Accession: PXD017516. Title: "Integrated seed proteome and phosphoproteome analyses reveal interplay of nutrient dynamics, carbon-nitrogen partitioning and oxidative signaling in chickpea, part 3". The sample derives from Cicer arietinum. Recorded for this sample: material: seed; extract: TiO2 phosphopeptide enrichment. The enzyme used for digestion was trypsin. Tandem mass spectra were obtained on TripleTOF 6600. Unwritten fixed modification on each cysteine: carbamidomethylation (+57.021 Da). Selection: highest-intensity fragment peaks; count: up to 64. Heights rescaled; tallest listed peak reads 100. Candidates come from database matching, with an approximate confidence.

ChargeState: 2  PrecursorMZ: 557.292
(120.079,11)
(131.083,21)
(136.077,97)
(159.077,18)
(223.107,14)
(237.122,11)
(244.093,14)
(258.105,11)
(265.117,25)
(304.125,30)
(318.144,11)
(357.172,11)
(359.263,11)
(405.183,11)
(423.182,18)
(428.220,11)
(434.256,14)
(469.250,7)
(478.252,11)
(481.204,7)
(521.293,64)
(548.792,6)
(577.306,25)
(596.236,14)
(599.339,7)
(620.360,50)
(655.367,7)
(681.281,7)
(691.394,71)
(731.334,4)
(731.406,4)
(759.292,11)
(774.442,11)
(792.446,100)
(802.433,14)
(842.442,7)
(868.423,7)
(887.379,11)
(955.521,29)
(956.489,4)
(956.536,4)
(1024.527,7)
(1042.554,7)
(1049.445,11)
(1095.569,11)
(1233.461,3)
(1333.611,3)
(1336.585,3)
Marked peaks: {"y4": 434.256, "y5": 521.293, "y6": 620.360, "y7": 691.394, "y8": 792.446, "y9": 955.521, "y9^2": 478.252, "y10": 1042.554, "b2": 159.077, "b4": 423.182, "y8-H2O": 774.442, "y9-H2O^2": 469.250, "y10-H2O": 1024.527, "b3-H2O": 304.125, "b4-H2O": 405.183, "a2": 131.083, "int YT-CO": 237.122, "int YT": 265.117, "immonium Y": 136.077}
Top candidate: ASYTAVSSTVK [very high, 99%]
Mods: none
Molecular formula: C48H80N12O18
Theoretical neutral mass: 1112.5714 Da
Explained intensity: 70%
Bond coverage: 7 of 10
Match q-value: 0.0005
Taxon: Cicer arietinum
Precursor neutral mass: 1112.569 Da
Residues the ladder does not order: S8-K11